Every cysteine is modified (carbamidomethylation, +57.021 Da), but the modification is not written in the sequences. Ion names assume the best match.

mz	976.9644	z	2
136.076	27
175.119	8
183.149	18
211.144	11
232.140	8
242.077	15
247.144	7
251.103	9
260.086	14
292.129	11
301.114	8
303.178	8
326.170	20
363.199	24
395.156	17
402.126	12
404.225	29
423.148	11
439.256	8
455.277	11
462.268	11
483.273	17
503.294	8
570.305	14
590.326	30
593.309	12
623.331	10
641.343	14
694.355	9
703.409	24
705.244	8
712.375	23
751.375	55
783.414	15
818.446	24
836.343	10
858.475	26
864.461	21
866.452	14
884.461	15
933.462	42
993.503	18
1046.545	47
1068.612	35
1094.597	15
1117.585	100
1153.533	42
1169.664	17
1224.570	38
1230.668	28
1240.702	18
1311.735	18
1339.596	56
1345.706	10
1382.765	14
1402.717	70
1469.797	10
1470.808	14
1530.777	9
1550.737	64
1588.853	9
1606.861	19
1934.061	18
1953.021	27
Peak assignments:
mz,ion
175.12,y1 +R
232.14,y2 +G
303.18,y3 +A
404.23,y4 +T
503.29,y5 +V
590.33,y6 +S
703.41,y7 +I
933.46,y9 +DD
1046.55,y10 +L
1117.59,y11 +A
1230.67,y12 +I
1345.71,y13 +D
1402.72,y14 +G
1530.78,y15 +Q
260.09,b3 +GSD
423.15,b4 +Y
836.34,b8
242.08,b3-H2O
705.24,b7-H2O
395.16,a4
301.11,internal QGD
136.08,immonium Y
Top candidate: GSDYQGDIALDDISVTAGR
Confidence: 99%
Other contenders: none
Monoisotopic mass: 1951.9123 Da
Explained intensity: 39%
Cleavages seen: 15 of 18
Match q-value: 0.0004
Protein's organism: Nematostella vectensis
Precursor neutral mass: 1951.914 Da
Order taken from the database: G1-D3

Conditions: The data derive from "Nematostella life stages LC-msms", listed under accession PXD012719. Taxon: Nematostella vectensis. Enzyme used for proteolysis: trypsin. Acquisition instrument: Q Exactive. Where isotope peaks gave a fragment's charge, it was converted to its singly charged m/z.